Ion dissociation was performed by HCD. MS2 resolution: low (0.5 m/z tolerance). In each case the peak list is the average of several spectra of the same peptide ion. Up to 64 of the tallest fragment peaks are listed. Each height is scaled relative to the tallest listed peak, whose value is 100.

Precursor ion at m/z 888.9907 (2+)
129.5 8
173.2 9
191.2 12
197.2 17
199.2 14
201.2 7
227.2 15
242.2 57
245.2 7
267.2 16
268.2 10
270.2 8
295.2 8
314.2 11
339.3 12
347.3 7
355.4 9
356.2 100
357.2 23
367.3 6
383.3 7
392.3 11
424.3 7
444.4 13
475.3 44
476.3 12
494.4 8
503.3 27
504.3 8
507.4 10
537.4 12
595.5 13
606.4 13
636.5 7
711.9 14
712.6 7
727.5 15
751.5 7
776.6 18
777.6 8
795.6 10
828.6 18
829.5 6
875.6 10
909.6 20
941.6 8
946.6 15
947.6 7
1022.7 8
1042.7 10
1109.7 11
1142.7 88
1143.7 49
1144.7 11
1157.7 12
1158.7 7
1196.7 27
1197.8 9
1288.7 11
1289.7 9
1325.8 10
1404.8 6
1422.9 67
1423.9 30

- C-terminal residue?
  Lysine, symbol K.

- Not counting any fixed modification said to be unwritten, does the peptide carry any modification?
  Nope.

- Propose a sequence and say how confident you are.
  - GAILPESSINSLTFSLK	99%

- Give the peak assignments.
  242.2 (b3+), 347.3 (y3+), 355.4 (b4+), 424.3 (a5+), 494.4 (y4+), 595.5 (y5+), 711.9 (y13++), 727.5 (a8+), 795.6 (y7+), 909.6 (y8+), 1022.7 (y9+), 1109.7 (y10+), 1196.7 (y11+), 1197.8 (y11+ isotope), 1325.8 (y12+), 1404.8 (y13-H2O+), 1422.9 (y13+), 1423.9 (y13+ isotope)

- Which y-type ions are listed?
  y3, y4, y5, y7, y8, y9, y10, y11, y12 and y13.

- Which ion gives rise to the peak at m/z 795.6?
  It is y7+ at m/z 795.6: the last 7 residues (SLTFSLK), charge 1+.